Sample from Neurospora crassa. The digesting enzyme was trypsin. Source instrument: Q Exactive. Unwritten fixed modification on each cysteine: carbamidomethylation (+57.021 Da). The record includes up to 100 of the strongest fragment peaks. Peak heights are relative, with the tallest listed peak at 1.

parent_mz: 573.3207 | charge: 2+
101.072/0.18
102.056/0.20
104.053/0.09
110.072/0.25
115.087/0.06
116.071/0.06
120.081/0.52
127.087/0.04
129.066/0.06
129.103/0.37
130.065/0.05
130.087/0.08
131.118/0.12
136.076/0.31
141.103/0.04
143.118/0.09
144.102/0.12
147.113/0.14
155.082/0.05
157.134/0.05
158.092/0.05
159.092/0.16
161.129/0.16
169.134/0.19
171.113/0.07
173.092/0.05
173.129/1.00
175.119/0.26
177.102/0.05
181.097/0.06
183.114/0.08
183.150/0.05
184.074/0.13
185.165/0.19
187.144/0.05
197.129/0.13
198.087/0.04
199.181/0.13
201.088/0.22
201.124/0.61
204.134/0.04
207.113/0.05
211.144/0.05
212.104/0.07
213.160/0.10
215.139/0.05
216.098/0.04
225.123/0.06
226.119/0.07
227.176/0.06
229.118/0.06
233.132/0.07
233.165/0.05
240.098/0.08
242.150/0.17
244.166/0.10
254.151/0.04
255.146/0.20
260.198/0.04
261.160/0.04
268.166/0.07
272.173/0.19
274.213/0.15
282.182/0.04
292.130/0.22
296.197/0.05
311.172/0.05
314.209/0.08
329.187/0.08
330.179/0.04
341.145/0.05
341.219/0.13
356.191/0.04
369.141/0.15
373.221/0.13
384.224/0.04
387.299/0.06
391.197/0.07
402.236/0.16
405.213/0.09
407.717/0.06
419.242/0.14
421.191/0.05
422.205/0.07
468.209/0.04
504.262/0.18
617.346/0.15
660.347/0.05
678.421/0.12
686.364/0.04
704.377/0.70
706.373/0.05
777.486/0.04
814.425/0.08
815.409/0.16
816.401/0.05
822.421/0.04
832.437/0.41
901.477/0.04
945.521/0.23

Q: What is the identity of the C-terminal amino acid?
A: Arginine, i.e. R.

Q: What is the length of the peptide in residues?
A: Length: 10 residues.

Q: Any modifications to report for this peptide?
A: None to report.

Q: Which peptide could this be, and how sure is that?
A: {"SLLQSLMTPR": "99%"}

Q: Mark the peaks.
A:
- 175.12: y1
- 272.17: y2
- 373.22: y3
- 504.26: y4
- 617.35: y5
- 704.38: y6
- 832.44: y7
- 945.52: y8
- 201.12: b2
- 314.21: b3
- 158.09: y1-NH3
- 255.15: y2-NH3
- 356.19: y3-NH3
- 686.36: y6-H2O
- 814.43: y7-H2O
- 815.41: y7-NH3
- 407.72: y7-H2O^2
- 183.11: b2-H2O
- 296.20: b3-H2O
- 173.13: a2
- 101.07: immonium Q
- 104.05: immonium M

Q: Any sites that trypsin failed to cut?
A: Zero.

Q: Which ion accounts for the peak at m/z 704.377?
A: The ion y6 gives the peak at m/z 704.377; it corresponds to the last 6 residues (SLMTPR), charge 1+.